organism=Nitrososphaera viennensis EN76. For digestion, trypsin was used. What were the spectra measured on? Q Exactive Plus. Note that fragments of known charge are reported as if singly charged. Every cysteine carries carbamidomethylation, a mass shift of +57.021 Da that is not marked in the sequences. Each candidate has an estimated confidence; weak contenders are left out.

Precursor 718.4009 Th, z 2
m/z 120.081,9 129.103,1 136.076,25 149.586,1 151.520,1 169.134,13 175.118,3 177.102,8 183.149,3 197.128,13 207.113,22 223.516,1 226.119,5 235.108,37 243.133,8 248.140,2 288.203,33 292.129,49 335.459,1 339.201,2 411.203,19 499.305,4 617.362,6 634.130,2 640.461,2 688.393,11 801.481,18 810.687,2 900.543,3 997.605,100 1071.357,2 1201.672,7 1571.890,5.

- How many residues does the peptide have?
  Its length is 13 residues.

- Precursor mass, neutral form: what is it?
  Applying (m/z − 1.00728) × 2 yields 1434.787 Da.

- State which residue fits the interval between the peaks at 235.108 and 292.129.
  It works out to 57.021, which fits glycine (G) (residue mass 57.021).

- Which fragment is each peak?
  120.081 = imm(F), 136.076 = imm(Y), 169.134 = int. PV-CO, 175.118 = y1, 197.128 = int. PV, 207.113 = a2, 235.108 = b2, 288.203 = y2, 292.129 = b3, 499.305 = y9++, 617.362 = y5, 688.393 = y6, 801.481 = y7, 900.543 = y8, 997.605 = y9

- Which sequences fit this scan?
  - YAGFPVIATIDLR: 99%